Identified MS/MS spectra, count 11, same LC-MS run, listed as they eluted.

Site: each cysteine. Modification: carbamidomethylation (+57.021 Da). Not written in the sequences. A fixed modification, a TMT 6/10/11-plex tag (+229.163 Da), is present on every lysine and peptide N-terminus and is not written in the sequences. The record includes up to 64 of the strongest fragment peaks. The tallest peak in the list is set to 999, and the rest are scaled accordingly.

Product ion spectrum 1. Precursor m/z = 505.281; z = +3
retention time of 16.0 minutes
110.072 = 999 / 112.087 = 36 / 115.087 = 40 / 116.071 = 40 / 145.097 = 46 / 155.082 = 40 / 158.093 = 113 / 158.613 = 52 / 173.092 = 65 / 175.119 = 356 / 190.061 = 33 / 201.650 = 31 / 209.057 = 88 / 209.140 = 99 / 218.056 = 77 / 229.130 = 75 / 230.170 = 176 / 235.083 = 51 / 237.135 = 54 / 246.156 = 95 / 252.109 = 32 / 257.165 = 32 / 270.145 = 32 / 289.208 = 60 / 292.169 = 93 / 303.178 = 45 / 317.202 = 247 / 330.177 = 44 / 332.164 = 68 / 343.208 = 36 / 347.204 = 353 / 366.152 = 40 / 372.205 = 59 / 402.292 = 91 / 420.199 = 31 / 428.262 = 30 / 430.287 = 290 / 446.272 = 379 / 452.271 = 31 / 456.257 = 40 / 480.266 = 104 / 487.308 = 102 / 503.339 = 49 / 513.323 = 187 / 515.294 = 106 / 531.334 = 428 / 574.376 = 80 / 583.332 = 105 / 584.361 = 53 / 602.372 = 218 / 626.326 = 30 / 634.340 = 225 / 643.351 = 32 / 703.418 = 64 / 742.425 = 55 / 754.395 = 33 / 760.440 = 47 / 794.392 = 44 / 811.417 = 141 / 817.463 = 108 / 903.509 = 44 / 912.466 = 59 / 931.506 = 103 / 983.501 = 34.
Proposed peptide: SLTATGGNHVTAR, 99%
Formula: C60[13C]4H109N20[15N]O21
Monoisotopic mass: 1512.8211 Da
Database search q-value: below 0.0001
Protein's organism: Homo sapiens
Fragment matches:
- immonium H, 110.072
- immonium R-NH3, 112.087
- int TA-CO, 145.097
- int TA-H2O, 155.082
- y1-NH3, 158.093
- int TA, 173.092
- y1, 175.119
- int HV-CO, 209.140
- y2-NH3, 229.130
- cleaved tag, 230.170
- int HV, 237.135
- y2, 246.156
- int NH, 252.109
- a1, 289.208
- y5++, 292.169
- b1, 317.202
- y3-NH3, 330.177
- y3, 347.204
- int GGNH, 366.152
- a2, 402.292
- y4-H2O, 428.262
- b2, 430.287
- y4, 446.272
- a3, 503.339
- b3-H2O, 513.323
- b3, 531.334
- a4, 574.376
- y5, 583.332
- b4-H2O, 584.361
- b4, 602.372
- b11-NH3++, 626.326
- b5, 703.418
- b6-H2O, 742.425
- y7, 754.395
- b6, 760.440
- y8-NH3, 794.392
- y8, 811.417
- b7, 817.463
- a8, 903.509
- y9, 912.466
- b8, 931.506
- y10, 983.501

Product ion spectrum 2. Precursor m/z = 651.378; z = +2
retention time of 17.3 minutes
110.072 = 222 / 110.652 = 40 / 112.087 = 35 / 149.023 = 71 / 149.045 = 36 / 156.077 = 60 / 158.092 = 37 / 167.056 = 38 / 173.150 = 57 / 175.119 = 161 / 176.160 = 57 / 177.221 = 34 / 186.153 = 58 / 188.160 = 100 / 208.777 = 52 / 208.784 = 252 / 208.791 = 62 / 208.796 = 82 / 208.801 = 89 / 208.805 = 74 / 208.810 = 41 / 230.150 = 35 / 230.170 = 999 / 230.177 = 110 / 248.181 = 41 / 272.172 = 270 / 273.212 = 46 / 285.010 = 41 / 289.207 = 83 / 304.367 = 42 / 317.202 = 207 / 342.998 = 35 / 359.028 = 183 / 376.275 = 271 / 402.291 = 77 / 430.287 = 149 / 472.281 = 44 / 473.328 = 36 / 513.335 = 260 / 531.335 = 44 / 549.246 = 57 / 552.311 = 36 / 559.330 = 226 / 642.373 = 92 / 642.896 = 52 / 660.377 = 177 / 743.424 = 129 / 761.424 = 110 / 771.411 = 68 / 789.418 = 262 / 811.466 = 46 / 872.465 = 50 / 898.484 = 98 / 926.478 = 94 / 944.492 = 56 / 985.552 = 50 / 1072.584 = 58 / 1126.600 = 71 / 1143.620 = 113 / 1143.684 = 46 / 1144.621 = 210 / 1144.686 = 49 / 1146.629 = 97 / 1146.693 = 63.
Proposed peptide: SLETEHK, 99%
Formula: C51[13C]8H98N12[15N]2O18
Monoisotopic mass: 1300.7393 Da
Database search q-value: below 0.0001
Protein's organism: Homo sapiens
Fragment matches:
- immonium H, 110.072
- cleaved tag, 230.170
- a1, 289.207
- b1, 317.202
- y1, 376.275
- a2, 402.291
- b2, 430.287
- y2, 513.335
- a3, 531.335
- b3, 559.330
- y3, 642.373
- b4, 660.377
- y4, 743.424
- a5, 761.424
- b5-H2O, 771.411
- b5, 789.418
- y5, 872.465
- a6, 898.484
- b6, 926.478
- y6, 985.552

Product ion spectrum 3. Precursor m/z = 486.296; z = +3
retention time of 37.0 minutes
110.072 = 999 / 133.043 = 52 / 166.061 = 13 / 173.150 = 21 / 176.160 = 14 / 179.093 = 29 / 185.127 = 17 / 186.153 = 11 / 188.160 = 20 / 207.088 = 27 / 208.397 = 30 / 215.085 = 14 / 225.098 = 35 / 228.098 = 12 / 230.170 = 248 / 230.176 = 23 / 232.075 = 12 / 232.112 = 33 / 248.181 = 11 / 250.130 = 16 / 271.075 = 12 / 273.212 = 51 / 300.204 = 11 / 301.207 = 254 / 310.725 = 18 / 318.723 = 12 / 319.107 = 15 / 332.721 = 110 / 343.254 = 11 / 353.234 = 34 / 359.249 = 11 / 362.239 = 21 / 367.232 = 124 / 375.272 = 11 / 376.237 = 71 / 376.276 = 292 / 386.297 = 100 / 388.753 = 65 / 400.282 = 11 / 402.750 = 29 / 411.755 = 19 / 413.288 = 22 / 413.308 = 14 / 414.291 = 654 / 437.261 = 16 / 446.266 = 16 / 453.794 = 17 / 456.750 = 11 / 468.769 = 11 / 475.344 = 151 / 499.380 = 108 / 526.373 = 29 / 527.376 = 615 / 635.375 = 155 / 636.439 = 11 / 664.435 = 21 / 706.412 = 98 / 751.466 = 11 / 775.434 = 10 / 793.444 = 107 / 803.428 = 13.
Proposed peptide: ALIHSACVK, 99%
Formula: C59[13C]8H115N15[15N]2O16S
Monoisotopic mass: 1455.8638 Da
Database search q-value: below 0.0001
Protein's organism: Homo sapiens
Fragment matches:
- immonium H, 110.072
- immonium C(cam), 133.043
- int HS-H2O, 207.088
- int HS, 225.098
- cleaved tag, 230.170
- int AC, 232.075
- a1, 273.212
- b1, 301.207
- int SAC, 319.107
- b4++, 332.721
- y1-NH3, 359.249
- b5-H2O++, 367.232
- b5++, 376.237
- y1, 376.276
- a2, 386.297
- b6-H2O++, 402.750
- b6++, 411.755
- b2, 414.291
- y6-H2O++, 456.750
- y2, 475.344
- a3, 499.380
- b3, 527.376
- y3, 635.375
- a4, 636.439
- b4, 664.435
- y4, 706.412
- b5, 751.466
- y5-H2O, 775.434
- y5, 793.444

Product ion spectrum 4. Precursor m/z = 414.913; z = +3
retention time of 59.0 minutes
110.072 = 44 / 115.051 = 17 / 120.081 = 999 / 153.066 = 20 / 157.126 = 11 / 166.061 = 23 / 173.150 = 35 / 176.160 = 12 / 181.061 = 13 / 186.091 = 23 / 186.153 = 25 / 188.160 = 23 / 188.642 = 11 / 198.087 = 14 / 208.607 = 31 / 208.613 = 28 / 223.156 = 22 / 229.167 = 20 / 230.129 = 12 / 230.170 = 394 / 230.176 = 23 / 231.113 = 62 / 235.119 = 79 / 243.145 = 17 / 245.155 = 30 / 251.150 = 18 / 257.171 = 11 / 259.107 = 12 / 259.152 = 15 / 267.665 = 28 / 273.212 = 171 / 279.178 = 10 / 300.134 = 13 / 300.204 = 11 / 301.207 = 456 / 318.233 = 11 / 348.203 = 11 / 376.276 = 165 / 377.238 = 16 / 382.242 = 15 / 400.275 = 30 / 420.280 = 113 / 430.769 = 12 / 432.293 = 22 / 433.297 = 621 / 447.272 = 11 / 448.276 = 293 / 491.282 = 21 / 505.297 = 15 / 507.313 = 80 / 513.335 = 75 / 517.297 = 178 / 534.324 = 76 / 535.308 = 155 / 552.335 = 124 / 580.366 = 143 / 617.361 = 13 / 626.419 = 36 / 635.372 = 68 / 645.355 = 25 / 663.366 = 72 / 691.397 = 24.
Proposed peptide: AFSQFGK, 95%
Formula: C53[13C]8H93N11[15N]2O14
Monoisotopic mass: 1241.7174 Da
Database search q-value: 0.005
Protein's organism: Homo sapiens
Fragment matches:
- immonium F, 120.081
- y1++, 188.642
- cleaved tag, 230.170
- a1, 273.212
- b1, 301.207
- y1, 376.276
- a2, 420.280
- y2, 433.297
- b2, 448.276
- a3, 507.313
- b3-H2O, 517.297
- b3, 535.308
- y3, 580.366
- a4, 635.372
- b4-H2O, 645.355
- b4, 663.366
- y4-NH3, 691.397

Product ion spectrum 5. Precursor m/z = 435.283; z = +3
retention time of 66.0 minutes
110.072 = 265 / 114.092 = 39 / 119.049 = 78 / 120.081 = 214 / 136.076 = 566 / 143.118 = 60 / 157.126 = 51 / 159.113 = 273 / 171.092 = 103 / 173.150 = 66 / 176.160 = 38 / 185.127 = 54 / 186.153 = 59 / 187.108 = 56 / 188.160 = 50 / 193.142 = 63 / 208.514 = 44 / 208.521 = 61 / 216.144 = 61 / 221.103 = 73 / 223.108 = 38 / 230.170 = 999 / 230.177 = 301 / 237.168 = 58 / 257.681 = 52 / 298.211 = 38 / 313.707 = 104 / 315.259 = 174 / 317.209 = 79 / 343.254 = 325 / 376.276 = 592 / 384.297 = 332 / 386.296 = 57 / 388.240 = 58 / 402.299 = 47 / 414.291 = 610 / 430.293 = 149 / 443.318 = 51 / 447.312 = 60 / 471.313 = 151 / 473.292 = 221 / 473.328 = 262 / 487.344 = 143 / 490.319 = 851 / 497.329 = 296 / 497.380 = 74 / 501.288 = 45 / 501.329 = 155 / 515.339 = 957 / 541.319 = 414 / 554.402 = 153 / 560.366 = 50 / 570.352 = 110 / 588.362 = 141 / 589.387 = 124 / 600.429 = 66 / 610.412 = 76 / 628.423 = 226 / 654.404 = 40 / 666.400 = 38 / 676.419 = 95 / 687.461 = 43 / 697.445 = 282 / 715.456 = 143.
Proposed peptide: LATISVNK, 99%
Formula: C53[13C]8H108N12[15N]2O16
Monoisotopic mass: 1302.8277 Da
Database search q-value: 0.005
Protein's organism: Homo sapiens
Fragment matches:
- int SV-CO, 159.113
- int SV, 187.108
- cleaved tag, 230.170
- a1, 315.259
- b1, 343.254
- y1, 376.276
- a2, 386.296
- b2, 414.291
- y2-NH3, 473.292
- a3, 487.344
- y2, 490.319
- b3-H2O, 497.329
- b3, 515.339
- y3, 589.387
- a4, 600.429
- b4-H2O, 610.412
- b4, 628.423
- y4, 676.419
- a5, 687.461
- b5-H2O, 697.445
- b5, 715.456

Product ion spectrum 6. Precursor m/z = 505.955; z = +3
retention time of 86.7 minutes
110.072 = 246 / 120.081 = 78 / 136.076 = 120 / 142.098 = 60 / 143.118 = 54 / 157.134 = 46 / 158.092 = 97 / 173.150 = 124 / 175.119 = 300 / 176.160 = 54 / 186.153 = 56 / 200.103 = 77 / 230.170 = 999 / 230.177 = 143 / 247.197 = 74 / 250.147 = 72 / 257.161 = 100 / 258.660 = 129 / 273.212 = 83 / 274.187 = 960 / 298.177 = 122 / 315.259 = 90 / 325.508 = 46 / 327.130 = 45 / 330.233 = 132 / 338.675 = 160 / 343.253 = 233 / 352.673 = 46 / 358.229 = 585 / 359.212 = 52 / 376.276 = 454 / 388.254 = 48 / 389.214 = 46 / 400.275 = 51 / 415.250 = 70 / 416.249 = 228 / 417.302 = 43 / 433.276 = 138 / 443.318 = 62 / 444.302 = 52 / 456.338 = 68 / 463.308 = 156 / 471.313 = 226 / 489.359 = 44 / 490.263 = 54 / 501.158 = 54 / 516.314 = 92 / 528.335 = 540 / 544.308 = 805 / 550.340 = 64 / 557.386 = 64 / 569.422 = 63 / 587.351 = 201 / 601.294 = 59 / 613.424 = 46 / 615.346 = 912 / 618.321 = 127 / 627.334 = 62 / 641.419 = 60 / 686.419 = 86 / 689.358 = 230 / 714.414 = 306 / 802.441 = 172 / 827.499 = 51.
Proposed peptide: WQAVLAQTDVR, 99%
Formula: C65[13C]4H111N18[15N]O19
Monoisotopic mass: 1514.8408 Da
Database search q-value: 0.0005
Protein's organism: Homo sapiens
Fragment matches:
- y1-NH3, 158.092
- y1, 175.119
- int QA, 200.103
- cleaved tag, 230.170
- y2-NH3, 257.161
- y2, 274.187
- a1, 388.254
- y3, 389.214
- b1, 416.249
- y4, 490.263
- a2, 516.314
- b2, 544.308
- a3, 587.351
- y5-NH3, 601.294
- b3, 615.346
- y5, 618.321
- a4, 686.419
- y6, 689.358
- b4, 714.414
- y7, 802.441
- b5, 827.499

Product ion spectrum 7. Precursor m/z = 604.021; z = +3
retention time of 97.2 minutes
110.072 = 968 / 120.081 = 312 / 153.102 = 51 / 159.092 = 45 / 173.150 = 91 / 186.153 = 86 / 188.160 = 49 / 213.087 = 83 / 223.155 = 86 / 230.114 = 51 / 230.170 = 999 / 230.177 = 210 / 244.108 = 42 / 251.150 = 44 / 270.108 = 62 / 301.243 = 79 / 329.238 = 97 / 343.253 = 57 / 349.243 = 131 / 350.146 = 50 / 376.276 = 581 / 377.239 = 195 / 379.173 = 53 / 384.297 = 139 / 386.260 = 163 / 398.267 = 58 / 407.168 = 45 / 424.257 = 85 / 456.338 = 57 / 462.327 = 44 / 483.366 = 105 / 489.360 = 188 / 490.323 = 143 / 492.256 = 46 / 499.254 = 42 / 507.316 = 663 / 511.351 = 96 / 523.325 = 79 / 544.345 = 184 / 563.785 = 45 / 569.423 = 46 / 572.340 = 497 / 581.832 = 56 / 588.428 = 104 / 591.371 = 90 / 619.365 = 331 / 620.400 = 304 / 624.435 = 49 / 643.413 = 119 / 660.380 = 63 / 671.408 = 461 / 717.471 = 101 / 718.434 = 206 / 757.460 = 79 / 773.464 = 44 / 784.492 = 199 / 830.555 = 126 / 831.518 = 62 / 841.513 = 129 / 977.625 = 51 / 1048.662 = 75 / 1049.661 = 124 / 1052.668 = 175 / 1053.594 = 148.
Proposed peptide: VGWVLGPDHIMK, 99%
Formula: C79[13C]8H138N18[15N]2O19S
Monoisotopic mass: 1809.0377 Da
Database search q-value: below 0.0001
Protein's organism: Homo sapiens
Fragment matches:
- immonium H, 110.072
- immonium W, 159.092
- int PD, 213.087
- int HI-CO, 223.155
- cleaved tag, 230.170
- int GW, 244.108
- int HI, 251.150
- int GPD, 270.108
- a1, 301.243
- b1, 329.238
- int PDH, 350.146
- y1, 376.276
- b2, 386.260
- int GPDH, 407.168
- y2, 507.316
- a3, 544.345
- b3, 572.340
- y3, 620.400
- a4, 643.413
- b4, 671.408
- y4, 757.460
- b5, 784.492
- b6, 841.513
- b8, 1053.594

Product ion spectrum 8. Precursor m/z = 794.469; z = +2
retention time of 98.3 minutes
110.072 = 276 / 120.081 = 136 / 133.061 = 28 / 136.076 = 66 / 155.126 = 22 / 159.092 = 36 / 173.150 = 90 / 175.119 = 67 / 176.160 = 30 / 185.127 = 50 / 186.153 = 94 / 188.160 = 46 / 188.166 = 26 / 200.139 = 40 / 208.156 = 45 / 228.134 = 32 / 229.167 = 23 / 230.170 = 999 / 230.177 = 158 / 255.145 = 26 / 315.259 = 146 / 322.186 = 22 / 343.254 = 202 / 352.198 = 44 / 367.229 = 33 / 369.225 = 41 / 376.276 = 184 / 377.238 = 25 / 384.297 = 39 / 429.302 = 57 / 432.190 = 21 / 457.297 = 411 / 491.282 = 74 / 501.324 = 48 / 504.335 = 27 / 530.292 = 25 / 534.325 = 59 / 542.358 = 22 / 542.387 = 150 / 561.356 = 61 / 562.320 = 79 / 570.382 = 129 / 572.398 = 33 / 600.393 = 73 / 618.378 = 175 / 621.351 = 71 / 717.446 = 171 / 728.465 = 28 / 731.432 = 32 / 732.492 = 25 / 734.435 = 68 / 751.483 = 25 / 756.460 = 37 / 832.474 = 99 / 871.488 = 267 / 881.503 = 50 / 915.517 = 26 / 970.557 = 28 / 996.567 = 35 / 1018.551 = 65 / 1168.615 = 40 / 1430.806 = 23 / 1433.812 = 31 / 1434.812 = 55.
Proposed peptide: LNIWDVGGQK, 99%
Formula: C67[13C]8H120N16[15N]2O19
Monoisotopic mass: 1586.9186 Da
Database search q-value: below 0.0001
Protein's organism: Homo sapiens
Fragment matches:
- immonium W, 159.092
- cleaved tag, 230.170
- a1, 315.259
- b1, 343.254
- y1, 376.276
- a2, 429.302
- b2, 457.297
- y2, 504.335
- a3, 542.387
- y3, 561.356
- b3, 570.382
- y4, 618.378
- y5, 717.446
- a4, 728.465
- b4, 756.460
- y6, 832.474
- b5, 871.488
- b6, 970.557
- y7, 1018.551

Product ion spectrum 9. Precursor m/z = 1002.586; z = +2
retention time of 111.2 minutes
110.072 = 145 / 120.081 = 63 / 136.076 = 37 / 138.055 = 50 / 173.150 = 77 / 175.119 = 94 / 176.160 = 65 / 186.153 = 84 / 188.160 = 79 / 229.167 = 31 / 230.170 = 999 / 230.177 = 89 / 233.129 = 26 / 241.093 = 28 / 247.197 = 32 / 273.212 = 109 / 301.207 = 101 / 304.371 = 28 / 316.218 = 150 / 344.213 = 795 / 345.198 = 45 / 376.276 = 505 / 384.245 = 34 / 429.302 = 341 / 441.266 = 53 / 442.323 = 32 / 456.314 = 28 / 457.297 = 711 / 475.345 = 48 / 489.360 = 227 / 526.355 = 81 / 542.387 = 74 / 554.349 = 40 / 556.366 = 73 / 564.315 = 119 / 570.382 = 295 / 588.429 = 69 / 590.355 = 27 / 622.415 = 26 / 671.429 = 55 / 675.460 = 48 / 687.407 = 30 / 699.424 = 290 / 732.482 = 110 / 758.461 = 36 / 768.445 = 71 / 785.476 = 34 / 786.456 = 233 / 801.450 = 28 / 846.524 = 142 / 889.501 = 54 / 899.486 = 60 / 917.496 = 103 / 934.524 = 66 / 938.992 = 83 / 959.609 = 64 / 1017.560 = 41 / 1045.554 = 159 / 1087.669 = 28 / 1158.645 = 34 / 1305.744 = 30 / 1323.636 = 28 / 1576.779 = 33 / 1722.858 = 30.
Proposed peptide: NLIESMQINGSVLK, 99%
Formula: C82[13C]8H156N20[15N]2O26S
Monoisotopic mass: 2003.1491 Da
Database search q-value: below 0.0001
Protein's organism: Homo sapiens
Fragment matches:
- cleaved tag, 230.170
- a1, 316.218
- b1, 344.213
- y1, 376.276
- a2, 429.302
- b2, 457.297
- y2, 489.360
- a3, 542.387
- b3, 570.382
- y3, 588.429
- a4, 671.429
- y4, 675.460
- b4, 699.424
- y5, 732.482
- a5, 758.461
- b5-H2O, 768.445
- b5, 786.456
- y6, 846.524
- a6, 889.501
- b6-H2O, 899.486
- b6, 917.496
- y7, 959.609
- a7, 1017.560
- b7, 1045.554
- y8, 1087.669
- b8, 1158.645
- y10, 1305.744
Probably co-isolated: NLVMNTGPYYFVK, charge 2, m/z 1002.56; its peaks: y2 475.345, b3 556.366, y3 622.415, b4 687.407, y4 785.476, b5 801.450

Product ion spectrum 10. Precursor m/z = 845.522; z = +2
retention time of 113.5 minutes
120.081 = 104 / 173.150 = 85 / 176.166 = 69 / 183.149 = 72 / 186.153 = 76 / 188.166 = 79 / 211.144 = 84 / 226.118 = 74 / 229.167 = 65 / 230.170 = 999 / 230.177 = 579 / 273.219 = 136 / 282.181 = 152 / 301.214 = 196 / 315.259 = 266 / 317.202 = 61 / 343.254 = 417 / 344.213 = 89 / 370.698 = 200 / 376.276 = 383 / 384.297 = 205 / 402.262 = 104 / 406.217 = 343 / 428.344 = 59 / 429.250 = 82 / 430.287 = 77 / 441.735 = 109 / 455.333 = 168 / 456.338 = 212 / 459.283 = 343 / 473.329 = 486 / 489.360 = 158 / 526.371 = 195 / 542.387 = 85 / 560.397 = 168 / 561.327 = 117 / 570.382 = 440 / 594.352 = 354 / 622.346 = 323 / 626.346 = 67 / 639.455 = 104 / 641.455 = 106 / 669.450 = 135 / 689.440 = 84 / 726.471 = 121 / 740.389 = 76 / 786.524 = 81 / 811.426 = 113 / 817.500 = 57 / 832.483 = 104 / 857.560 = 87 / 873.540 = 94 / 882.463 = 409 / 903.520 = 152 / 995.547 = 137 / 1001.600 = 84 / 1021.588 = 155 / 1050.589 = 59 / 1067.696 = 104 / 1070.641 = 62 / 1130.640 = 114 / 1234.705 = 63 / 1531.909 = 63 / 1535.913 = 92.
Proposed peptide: LLNVGFQEALK, 99%
Formula: C73[13C]8H134N16[15N]2O20
Monoisotopic mass: 1689.0231 Da
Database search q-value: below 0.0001
Protein's organism: Homo sapiens
Fragment matches:
- immonium F, 120.081
- cleaved tag, 230.170
- a1, 315.259
- b1, 343.254
- y1, 376.276
- a2, 428.344
- b2, 456.338
- y2, 489.360
- a3, 542.387
- y3, 560.397
- b3, 570.382
- a4, 641.455
- b4, 669.450
- y4, 689.440
- b5, 726.471
- y5, 817.500
- b6, 873.540
- b7, 1001.600
- y7, 1021.588
- b8, 1130.640
- y9, 1234.705

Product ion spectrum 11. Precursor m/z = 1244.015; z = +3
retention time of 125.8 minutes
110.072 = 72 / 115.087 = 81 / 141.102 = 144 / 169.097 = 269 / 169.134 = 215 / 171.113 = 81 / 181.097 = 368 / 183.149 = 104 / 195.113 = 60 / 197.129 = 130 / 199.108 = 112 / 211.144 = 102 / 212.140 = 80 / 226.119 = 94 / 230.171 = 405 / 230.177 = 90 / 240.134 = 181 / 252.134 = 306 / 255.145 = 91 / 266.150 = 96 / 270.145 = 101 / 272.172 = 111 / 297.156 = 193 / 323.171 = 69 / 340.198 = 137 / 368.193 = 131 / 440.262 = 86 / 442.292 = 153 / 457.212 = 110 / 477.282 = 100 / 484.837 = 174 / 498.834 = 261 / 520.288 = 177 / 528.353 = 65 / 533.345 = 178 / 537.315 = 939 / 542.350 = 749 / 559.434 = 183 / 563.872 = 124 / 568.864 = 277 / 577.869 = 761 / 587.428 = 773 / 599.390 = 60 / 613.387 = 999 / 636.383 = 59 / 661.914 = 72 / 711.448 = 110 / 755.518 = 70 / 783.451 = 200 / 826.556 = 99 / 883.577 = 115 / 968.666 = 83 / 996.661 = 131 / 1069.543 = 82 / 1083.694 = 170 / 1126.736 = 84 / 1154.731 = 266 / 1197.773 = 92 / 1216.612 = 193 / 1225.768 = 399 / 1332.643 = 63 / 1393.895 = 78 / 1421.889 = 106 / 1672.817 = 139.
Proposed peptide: KPAAGLSAAPVPTAPAAGAPLMDFGNDFVPPAPR, 99%
Formula: C165[13C]8H271N41[15N]2O46S
Monoisotopic mass: 3729.0118 Da
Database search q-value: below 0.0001
Protein's organism: Homo sapiens
Fragment matches:
- int PA-CO, 141.102
- int PA, 169.097
- int PV-CO, 169.134
- int GL, 171.113
- int PT-H2O, 181.097
- int PL-CO, 183.149
- int PP, 195.113
- int PV, 197.129
- int PT, 199.108
- int PL, 211.144
- int GAP, 226.119
- cleaved tag, 230.171
- int PAA, 240.134
- int PTA-H2O, 252.134
- y2-NH3, 255.145
- int PPA, 266.150
- int PTA, 270.145
- y2, 272.172
- int PAAG, 297.156
- int PAAGA, 368.193
- y4, 440.262
- b5++, 442.292
- int PLMD, 457.212
- b6++, 498.834
- y5-NH3, 520.288
- b7-H2O++, 533.345
- y5, 537.315
- b7++, 542.350
- a1, 559.434
- b8-H2O++, 568.864
- b8++, 577.869
- b1, 587.428
- b9++, 613.387
- y6, 636.383
- b10++, 661.914
- b11++, 711.448
- b3, 755.518
- y7, 783.451
- b4, 826.556
- b5, 883.577
- a6, 968.666
- b6, 996.661
- y10, 1069.543
- b7, 1083.694
- a8, 1126.736
- b8, 1154.731
- a9, 1197.773
- y11, 1216.612
- b9, 1225.768
- a11, 1393.895
- b11, 1421.889
- y15, 1672.817

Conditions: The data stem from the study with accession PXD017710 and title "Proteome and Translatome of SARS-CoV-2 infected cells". Biological source: Homo sapiens. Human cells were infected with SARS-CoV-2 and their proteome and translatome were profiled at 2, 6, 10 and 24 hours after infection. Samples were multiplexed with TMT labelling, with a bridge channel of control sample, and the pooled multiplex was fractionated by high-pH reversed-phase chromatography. The sample: run type: fraction series; material: cells; fraction: 7. Protein digestion was performed with trypsin. MS2 spectra: HCD, acquired on Q Exactive HF.